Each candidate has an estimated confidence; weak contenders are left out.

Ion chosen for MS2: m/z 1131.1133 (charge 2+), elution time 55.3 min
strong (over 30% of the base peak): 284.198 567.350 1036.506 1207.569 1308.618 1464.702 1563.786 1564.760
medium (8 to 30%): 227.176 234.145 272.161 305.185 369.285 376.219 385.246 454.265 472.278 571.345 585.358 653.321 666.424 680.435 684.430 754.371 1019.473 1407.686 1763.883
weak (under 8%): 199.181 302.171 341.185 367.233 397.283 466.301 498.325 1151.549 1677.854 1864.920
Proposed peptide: IIGITSIVGVTGNPGQTNYAASK, probability 99%
Mods: none; Share of listed intensity explained: 82%; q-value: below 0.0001; Measured neutral mass: 2260.212 Da; Order not fixed by the main ion series: G12-N13, P14-Q16, N18-Y19, S22-K23
Marked peaks: 234.145 [y2 +SK], 305.185 [y3 +A], 376.219 [y4 +A], 653.321 [y6 +NY], 754.371 [y7 +T], 1036.506 [y10 +PGQ], 1207.569 [y12 +GN], 1308.618 [y13 +T], 1407.686 [y14 +V], 1464.702 [y15 +G], 1563.786 [y16 +V], 1763.883 [y18 +SI], 1864.920 [y19 +T], 227.176 [b2 +II], 284.198 [b3 +G], 397.283 [b4 +I], 498.325 [b5 +T], 585.358 [b6 +S], 1019.473 [y10-NH3], 567.350 [b6-H2O], 680.435 [b7-H2O], 199.181 [a2], 369.285 [a4], 272.161 [internal GIT], 302.171 [internal ITS], 385.246 [internal IGIT]

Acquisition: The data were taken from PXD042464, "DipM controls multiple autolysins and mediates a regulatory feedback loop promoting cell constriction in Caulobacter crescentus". This one is from Caulobacter vibrioides. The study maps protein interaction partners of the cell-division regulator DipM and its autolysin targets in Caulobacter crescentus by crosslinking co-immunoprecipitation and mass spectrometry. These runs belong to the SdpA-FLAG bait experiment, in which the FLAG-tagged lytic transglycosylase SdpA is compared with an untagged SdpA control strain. Sample details: strain: NA1000 derivative; material: cells; extract: anti-FLAG co-immunoprecipitation after formaldehyde crosslinking. Digest: trypsin. Instrument: Q Exactive Plus; fragmentation: HCD.